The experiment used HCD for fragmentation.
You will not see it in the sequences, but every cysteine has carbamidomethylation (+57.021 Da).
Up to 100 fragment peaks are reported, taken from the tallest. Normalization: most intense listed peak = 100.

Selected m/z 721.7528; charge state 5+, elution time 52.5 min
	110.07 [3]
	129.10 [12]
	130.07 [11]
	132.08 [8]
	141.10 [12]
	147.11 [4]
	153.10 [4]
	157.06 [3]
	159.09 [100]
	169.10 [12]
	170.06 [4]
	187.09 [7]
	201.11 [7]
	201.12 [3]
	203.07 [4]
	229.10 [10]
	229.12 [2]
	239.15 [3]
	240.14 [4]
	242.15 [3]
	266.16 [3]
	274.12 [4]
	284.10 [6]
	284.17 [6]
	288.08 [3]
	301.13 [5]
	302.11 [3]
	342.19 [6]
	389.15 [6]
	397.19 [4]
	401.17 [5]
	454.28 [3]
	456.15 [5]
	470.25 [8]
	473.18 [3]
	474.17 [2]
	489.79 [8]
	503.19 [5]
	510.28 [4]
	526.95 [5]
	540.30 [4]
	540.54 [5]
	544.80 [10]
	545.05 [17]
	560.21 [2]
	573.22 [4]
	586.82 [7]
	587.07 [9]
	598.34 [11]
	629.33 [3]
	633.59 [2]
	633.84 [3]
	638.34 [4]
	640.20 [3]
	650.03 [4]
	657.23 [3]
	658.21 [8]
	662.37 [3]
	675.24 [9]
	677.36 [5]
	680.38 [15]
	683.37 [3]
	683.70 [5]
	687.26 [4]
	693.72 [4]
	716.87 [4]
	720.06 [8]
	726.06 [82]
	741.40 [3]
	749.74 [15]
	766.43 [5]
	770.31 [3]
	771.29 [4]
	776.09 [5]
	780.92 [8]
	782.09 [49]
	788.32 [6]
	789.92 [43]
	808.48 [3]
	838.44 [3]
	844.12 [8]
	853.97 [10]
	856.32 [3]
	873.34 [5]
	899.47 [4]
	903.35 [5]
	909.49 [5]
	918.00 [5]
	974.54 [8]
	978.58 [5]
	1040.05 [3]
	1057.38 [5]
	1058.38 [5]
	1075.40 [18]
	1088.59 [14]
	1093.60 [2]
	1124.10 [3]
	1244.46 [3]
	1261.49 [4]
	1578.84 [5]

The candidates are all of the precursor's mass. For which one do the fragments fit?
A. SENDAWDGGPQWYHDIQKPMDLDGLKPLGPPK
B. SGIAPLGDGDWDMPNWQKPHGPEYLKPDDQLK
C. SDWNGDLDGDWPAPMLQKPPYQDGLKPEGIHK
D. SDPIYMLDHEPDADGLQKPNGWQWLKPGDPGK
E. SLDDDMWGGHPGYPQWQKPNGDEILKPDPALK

The answer is SDWNGDLDGDWPAPMLQKPPYQDGLKPEGIHK, option C. Matching the b and y ions to the spectrum gives 1 for A, 2 for B, 33 for C, 2 for D and 2 for E.

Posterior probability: 99%
Annotated peaks: {"y1": 147.11, "y2": 284.17, "y4": 454.28, "y6": 680.38, "y7": 808.48, "y9": 978.58, "y9(2+)": 489.79, "y10": 1093.60, "y13(2+)": 741.40, "y14": 1578.84, "y14(2+)": 789.92, "y14(3+)": 526.95, "y15(2+)": 853.97, "y16(2+)": 918.00, "y17(2+)": 974.54, "y17(3+)": 650.03, "y18(2+)": 1040.05, "y18(3+)": 693.72, "y19(2+)": 1088.59, "y19(3+)": 726.06, "y20(2+)": 1124.10, "y20(3+)": 749.74, "y21(3+)": 782.09, "y22(3+)": 844.12, "b2": 203.07, "b3": 389.15, "b4": 503.19, "b5": 560.21, "b6": 675.24, "b7": 788.32, "b8": 903.35, "b10": 1075.40, "b11": 1261.49, "y1-18": 129.10, "y2-18": 266.16, "y6-18": 662.37, "y14-18(2+)": 780.92, "y16-17(2+)": 909.49, "b6-18": 657.23, "b6-17": 658.21, "b7-18": 770.31, "b10-18": 1057.38, "b10-17": 1058.38, "b11-17": 1244.46, "internal-PA-28": 141.10, "internal-PA": 169.10, "internal-PM-28": 201.11, "internal-DL-28": 201.12, "internal-PM": 229.10, "internal-DL": 229.12, "internal-LQ": 242.15, "internal-DGD": 288.08, "internal-WN": 301.13, "internal-PML": 342.19, "internal-PAPM": 397.19, "internal-GDLD": 401.17, "internal-PMLQ": 470.25, "internal-DWNG": 473.18, "internal-DGDW": 474.17, "internal-PAPML": 510.28, "internal-PMLQK": 598.34, "internal-PAPMLQ": 638.34, "immonium H": 110.07, "immonium W": 159.09}